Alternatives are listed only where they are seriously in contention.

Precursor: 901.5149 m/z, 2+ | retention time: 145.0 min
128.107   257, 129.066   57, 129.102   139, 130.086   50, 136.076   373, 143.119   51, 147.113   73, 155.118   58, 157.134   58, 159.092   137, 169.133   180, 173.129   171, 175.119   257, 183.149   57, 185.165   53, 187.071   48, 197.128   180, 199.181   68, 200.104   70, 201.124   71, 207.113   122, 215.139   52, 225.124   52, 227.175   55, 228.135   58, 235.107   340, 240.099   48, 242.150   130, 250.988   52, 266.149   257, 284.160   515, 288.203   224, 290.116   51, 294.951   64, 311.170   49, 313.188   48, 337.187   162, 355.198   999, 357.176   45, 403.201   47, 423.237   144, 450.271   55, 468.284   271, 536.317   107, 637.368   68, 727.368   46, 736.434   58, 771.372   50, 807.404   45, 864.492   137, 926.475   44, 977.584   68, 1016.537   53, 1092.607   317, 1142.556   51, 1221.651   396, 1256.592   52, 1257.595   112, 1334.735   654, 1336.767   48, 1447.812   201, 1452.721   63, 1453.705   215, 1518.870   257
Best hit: (+42.01)-LQAILEDIQVTLFTR
Probability correct: 75%
Alternative assignments: anything else 25%
Precursor neutral mass: 1801.015 Da
Fragment matches:
128.107   257 a1, 129.066   57 unassigned, 129.102   139 unassigned, 130.086   50 unassigned, 136.076   373 unassigned, 143.119   51 unassigned, 147.113   73 unassigned, 155.118   58 unassigned, 157.134   58 unassigned, 159.092   137 unassigned, 169.133   180 unassigned, 173.129   171 int. VT-CO, 175.119   257 y1, 183.149   57 unassigned, 185.165   53 unassigned, 187.071   48 unassigned, 197.128   180 int. TL-H2O, 199.181   68 int. IL-CO, 200.104   70 int. QA, 201.124   71 int. VT, 207.113   122 unassigned, 215.139   52 int. TL, 225.124   52 unassigned, 227.175   55 int. IL, 228.135   58 int. QV, 235.107   340 unassigned, 240.099   48 unassigned, 242.150   130 int. IQ, 250.988   52 unassigned, 266.149   257 b2-H2O, 284.160   515 b2, 288.203   224 unassigned, 290.116   51 unassigned, 294.951   64 unassigned, 311.170   49 unassigned, 313.188   48 int. QAI, 337.187   162 b3-H2O, 355.198   999 b3, 357.176   45 int. DIQ, 403.201   47 unassigned, 423.237   144 y3, 450.271   55 b4-H2O, 468.284   271 b4, 536.317   107 y4, 637.368   68 y5, 727.368   46 unassigned, 736.434   58 y6, 771.372   50 unassigned, 807.404   45 unassigned, 864.492   137 y7, 926.475   44 unassigned, 977.584   68 y8, 1016.537   53 unassigned, 1092.607   317 y9, 1142.556   51 unassigned, 1221.651   396 y10, 1256.592   52 unassigned, 1257.595   112 unassigned, 1334.735   654 y11, 1336.767   48 unassigned, 1447.812   201 y12, 1452.721   63 unassigned, 1453.705   215 unassigned, 1518.870   257 y13

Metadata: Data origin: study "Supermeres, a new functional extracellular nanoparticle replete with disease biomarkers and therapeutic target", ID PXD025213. Sampled organism(s): Homo sapiens. Peptides were generated by digestion with trypsin. Spectra from Q Exactive Plus, fragmentation method HCD.